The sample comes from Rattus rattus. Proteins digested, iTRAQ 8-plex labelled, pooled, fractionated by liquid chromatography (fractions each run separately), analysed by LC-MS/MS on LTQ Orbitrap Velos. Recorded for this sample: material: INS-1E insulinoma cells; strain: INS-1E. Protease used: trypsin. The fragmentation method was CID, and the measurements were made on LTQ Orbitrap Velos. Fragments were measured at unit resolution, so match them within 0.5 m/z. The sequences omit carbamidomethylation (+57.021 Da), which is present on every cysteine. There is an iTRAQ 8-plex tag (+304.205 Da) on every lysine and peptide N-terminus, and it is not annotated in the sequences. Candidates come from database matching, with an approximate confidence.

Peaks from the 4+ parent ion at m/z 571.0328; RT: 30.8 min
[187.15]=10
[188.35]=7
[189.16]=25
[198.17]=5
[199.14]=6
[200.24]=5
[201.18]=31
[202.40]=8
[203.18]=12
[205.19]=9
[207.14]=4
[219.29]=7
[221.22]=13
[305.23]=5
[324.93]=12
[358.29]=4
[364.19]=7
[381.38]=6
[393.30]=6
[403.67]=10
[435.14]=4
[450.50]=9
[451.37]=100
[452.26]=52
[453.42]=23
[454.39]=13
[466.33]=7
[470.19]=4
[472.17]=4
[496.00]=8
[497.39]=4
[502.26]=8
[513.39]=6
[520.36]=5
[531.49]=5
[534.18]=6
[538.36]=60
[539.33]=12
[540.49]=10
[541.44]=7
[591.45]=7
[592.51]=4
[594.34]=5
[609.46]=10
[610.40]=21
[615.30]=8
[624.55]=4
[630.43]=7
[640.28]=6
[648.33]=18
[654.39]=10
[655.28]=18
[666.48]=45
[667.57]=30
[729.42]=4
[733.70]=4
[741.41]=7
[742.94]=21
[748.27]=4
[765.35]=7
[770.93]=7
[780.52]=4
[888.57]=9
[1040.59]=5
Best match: M(ox)SDSM(ox)DTDPSVLGASK
Estimated confidence: 99%
Precursor error: -2.4 ppm | From protein: Ras-related protein Rab-3B (Rab3b, Q63941) | Position in protein: 187-202 | Precursor neutral mass: 2280.102 Da | Order not shown by the fragments: M1-D3, D6-D8, P9-L12
Fragment annotation:
[187.15]=10 (unassigned)
[188.35]=7 (unassigned)
[189.16]=25 (unassigned)
[198.17]=5 (unassigned)
[199.14]=6 (unassigned)
[200.24]=5 (unassigned)
[201.18]=31 (unassigned)
[202.40]=8 (unassigned)
[203.18]=12 (unassigned)
[205.19]=9 (unassigned)
[207.14]=4 (unassigned)
[219.29]=7 (unassigned)
[221.22]=13 (unassigned)
[305.23]=5 (y(3)++)
[324.93]=12 (unassigned)
[358.29]=4 (unassigned)
[364.19]=7 (unassigned)
[381.38]=6 (unassigned)
[393.30]=6 (unassigned)
[403.67]=10 (unassigned)
[435.14]=4 (unassigned)
[450.50]=9 (unassigned)
[451.37]=100 (y(1))
[452.26]=52 (unassigned)
[453.42]=23 (unassigned)
[454.39]=13 (unassigned)
[466.33]=7 (unassigned)
[470.19]=4 (unassigned)
[472.17]=4 (unassigned)
[496.00]=8 (unassigned)
[497.39]=4 (unassigned)
[502.26]=8 (unassigned)
[513.39]=6 (unassigned)
[520.36]=5 (y(2)-H2O)
[531.49]=5 (unassigned)
[534.18]=6 (unassigned)
[538.36]=60 (y(2))
[539.33]=12 (unassigned)
[540.49]=10 (unassigned)
[541.44]=7 (unassigned)
[591.45]=7 (y(3)-H2O)
[592.51]=4 (unassigned)
[594.34]=5 (unassigned)
[609.46]=10 (y(3))
[610.40]=21 (b(8)++)
[615.30]=8 (unassigned)
[624.55]=4 (unassigned)
[630.43]=7 (unassigned)
[640.28]=6 (unassigned)
[648.33]=18 (unassigned)
[654.39]=10 (b(3))
[655.28]=18 (unassigned)
[666.48]=45 (y(4))
[667.57]=30 (unassigned)
[729.42]=4 (unassigned)
[733.70]=4 (unassigned)
[741.41]=7 (b(4))
[742.94]=21 (b(11)-H2O++)
[748.27]=4 (unassigned)
[765.35]=7 (unassigned)
[770.93]=7 (y(12)++)
[780.52]=4 (unassigned)
[888.57]=9 (b(5))
[1040.59]=5 (unassigned)